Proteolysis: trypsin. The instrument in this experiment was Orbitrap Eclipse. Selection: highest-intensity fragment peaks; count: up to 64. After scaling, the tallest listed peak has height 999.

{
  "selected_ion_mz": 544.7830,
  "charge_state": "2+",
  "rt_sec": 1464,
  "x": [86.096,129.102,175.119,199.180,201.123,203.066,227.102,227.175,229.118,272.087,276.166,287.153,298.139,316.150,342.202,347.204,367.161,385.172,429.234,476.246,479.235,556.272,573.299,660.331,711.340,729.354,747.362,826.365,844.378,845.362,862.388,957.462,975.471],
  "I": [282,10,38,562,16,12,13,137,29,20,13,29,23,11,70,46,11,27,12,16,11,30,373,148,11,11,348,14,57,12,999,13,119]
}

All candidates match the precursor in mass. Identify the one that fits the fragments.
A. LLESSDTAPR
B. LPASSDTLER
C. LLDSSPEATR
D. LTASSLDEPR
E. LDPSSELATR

Answer: C, LLDSSPEATR.

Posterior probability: 99%
Ion assignments:
immonium L/I: 86.096
y1: 175.119
a2: 199.180
int LD-CO: 201.123
int DS: 203.066
int PE: 227.102
b2: 227.175
int LD: 229.118
y2: 276.166
y5(2+): 287.153
int PEA: 298.139
int LDS: 316.150
b3: 342.202
y3: 347.204
int SPEA: 385.172
b4: 429.234
y4: 476.246
y9-H2O(2+): 479.235
y5-NH3: 556.272
y5: 573.299
y6: 660.331
y7-H2O: 729.354
y7: 747.362
y8-H2O: 844.378
y8-NH3: 845.362
y8: 862.388
y9-H2O: 957.462
y9: 975.471